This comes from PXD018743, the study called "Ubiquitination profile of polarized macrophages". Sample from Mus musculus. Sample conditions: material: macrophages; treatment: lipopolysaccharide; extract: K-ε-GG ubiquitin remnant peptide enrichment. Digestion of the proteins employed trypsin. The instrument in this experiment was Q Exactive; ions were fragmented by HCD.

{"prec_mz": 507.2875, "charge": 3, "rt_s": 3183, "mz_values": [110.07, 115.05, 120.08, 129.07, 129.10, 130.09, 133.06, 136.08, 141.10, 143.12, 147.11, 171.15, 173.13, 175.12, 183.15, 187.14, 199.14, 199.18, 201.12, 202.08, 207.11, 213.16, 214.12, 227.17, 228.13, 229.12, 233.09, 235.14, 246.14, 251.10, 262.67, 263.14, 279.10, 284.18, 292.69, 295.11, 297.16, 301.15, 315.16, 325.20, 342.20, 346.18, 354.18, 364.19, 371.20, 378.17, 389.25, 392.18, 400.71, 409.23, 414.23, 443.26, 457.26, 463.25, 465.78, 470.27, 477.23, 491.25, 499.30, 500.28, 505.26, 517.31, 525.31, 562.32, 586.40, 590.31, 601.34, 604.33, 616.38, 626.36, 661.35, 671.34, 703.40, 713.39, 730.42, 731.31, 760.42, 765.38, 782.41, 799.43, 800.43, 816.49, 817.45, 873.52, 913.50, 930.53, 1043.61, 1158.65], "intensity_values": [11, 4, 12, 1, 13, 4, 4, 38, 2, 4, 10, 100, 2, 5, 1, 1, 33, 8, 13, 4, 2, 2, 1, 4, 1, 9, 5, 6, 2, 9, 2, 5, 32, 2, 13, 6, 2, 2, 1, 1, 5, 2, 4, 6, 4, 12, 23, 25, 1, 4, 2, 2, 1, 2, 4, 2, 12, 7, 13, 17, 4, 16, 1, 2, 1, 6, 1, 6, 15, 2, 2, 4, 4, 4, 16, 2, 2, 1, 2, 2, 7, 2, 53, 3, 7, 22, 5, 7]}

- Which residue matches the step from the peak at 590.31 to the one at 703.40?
  The interval measures 113.09 and matches leucine or isoleucine (L/I), residue mass 113.08.

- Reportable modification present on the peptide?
  Yes, the following: a diglycine remnant of ubiquitin on K11.

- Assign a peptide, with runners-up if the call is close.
  VVYDILSNVQK(+114.04)K
Match probability: 0.99

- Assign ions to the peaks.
  129.10 = y1-18, 130.09 = y1-17, 136.08 = imm(Y), 147.11 = y1, 171.15 = a2, 173.13 = LS-28 internal, 199.14 = b2, 199.18 = IL-28 internal, 201.12 = LS internal, 202.08 = SN internal, 214.12 = NV internal, 227.17 = IL internal, 228.13 = VQ internal, 229.12 = DI internal, 235.14 = VY-28 internal, 251.10 = YD-28 internal, 263.14 = VY internal, 279.10 = YD internal, 297.16 = LSN-18 internal, 301.15 = SNV internal, 315.16 = LSN internal, 342.20 = DIL internal, 371.20 = QK(+114.04) internal, 378.17 = VYD internal, 389.25 = y2, 392.18 = YDI internal, 400.71 = y6-17^2, 409.23 = y6^2, 414.23 = LSNV internal, 457.26 = y7-17^2, 465.78 = y7^2, 470.27 = VQK(+114.04) internal, 477.23 = b4, 491.25 = VYDI internal, 499.30 = y3-18, 500.28 = y3-17, 505.26 = YDIL internal, 517.31 = y3, 562.32 = a5, 590.31 = b5, 616.38 = y4, 661.35 = y10^2, 703.40 = b6, 713.39 = y5-17, 730.42 = y5, 760.42 = precursor^2, 799.43 = y6-18, 800.43 = y6-17, 817.45 = y6, 913.50 = y7-17, 930.53 = y7, 1043.61 = y8, 1158.65 = y9